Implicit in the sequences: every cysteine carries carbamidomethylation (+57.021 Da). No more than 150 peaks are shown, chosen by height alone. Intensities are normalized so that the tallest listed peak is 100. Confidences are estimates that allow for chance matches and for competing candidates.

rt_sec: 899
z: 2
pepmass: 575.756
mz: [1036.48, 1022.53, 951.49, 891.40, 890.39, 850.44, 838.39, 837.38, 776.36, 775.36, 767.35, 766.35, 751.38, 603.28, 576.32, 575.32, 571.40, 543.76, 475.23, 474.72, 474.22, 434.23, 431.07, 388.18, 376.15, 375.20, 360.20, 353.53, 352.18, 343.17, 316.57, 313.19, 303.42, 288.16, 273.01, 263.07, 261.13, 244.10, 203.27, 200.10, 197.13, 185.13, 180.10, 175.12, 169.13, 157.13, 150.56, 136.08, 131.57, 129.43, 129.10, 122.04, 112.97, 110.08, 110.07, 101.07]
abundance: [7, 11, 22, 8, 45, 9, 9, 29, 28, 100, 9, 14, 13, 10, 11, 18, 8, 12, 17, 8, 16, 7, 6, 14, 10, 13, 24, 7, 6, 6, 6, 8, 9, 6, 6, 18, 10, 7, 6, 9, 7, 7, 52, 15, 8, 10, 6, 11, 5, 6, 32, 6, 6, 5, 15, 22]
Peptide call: IM[+15.9949]DPSTDAER (prob. 0.90)
Mods: oxidation on M2; Chemical formula: C45H75N13O20S; Share of listed intensity explained: 33%; Backbone bonds with an ion: 4 of 9; Protein: Probable transcriptional regulatory protein (Probably TetR-family) (Rv3295, P96900); Organism: Mycobacterium tuberculosis; Order not shown by the fragments: I1-M2, P4-D7, A8-E9
Labelled peaks:
  175.12 y1
  375.20 y3
  775.36 y7
  388.18 y7 2+
  890.39 y8
  261.13 b2
  376.15 b3
  197.13 b2-CH4SO
  543.76 p-CH4SO 2+
  776.36 y7 iso1
  891.40 y8 iso1
Probable second peptide in the scan: LAQAYQDGGAR, charge 2, m/z 575.29; its peaks: b2 185.13, b3 313.19, y4 360.20, y5 475.23, y6 603.28, y7 766.35, y8 837.38, y10 1036.48

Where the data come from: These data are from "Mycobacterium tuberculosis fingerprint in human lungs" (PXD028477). Organisms in this study: Homo sapiens and Mycobacterium tuberculosis H37Rv. Peptides were generated by digestion with trypsin. Measured on Q Exactive HF-X.